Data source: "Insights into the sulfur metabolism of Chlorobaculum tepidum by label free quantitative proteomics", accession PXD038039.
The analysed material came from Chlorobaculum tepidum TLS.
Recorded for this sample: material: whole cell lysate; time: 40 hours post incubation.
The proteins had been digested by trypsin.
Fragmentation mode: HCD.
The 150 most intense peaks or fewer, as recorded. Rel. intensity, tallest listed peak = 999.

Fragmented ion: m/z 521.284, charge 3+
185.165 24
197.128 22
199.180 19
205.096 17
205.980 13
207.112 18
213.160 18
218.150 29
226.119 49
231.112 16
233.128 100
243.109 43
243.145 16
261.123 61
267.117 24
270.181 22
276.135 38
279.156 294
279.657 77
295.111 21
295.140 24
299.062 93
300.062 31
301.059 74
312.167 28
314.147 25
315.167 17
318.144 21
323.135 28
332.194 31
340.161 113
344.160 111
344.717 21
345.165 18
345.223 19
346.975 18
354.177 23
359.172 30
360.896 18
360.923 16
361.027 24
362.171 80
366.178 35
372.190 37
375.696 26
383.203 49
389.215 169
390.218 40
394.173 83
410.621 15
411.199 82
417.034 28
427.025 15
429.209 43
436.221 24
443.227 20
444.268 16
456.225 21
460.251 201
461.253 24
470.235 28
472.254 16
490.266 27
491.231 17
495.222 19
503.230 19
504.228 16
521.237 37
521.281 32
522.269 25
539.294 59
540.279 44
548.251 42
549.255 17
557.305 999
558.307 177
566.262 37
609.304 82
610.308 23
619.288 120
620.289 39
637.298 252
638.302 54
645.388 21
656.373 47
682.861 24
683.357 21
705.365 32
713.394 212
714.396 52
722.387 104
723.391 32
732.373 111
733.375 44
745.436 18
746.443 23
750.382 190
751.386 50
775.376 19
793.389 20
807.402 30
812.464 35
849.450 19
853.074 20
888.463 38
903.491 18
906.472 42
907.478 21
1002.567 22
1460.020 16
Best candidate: PYTFGALVGVPAGNAK
Confidence: near certain
Close rivals: nothing close
Formula: C73H112N18O20 | Theoretical neutral mass: 1560.8300 Da | Explained intensity: 76% | Bond coverage: 12 of 15 | Species: Chlorobaculum tepidum | Specificity: one end was not made by the enzyme | Residues the ladder does not order: P1-Y2, F4-G5, A15-K16
Marked peaks: 218.150 y2, 332.194 y3, 389.215 y4, 460.251 y5, 557.305 y6, 279.156 y6^2, 656.373 y7, 713.394 y8, 812.464 y9, 261.123 b2, 362.171 b3, 566.262 b5, 637.298 b6, 750.382 b7, 849.450 b8, 906.472 b9, 315.167 y3-17, 372.190 y4-17, 443.227 y5-17, 540.279 y6-17, 344.160 b3-18, 491.231 b4-18, 548.251 b5-18, 619.288 b6-18, 732.373 b7-18, 888.463 b9-18, 233.128 a2, 609.304 a6, 722.387 a7, 521.281 prec^3, 185.165 int. LV-28, 197.128 int. VP, 205.096 int. FG, 213.160 int. LV, 226.119 int. PAG, 243.109 int. AGN, 270.181 int. LVG, 276.135 int. FGA, 314.147 int. AGNA, 340.161 int. PAGN, 411.199 int. PAGNA, 279.657 y6^2 M+1, 345.165 b3-18 M+1, 390.218 y4 M+1, 461.253 y5 M+1, 549.255 b5-18 M+1, 558.307 y6 M+1, 610.308 a6 M+1, 620.289 b6-18 M+1, 638.302 b6 M+1, 714.396 y8 M+1, 723.391 a7 M+1, 733.375 b7-18 M+1, 751.386 b7 M+1, 907.478 b9 M+1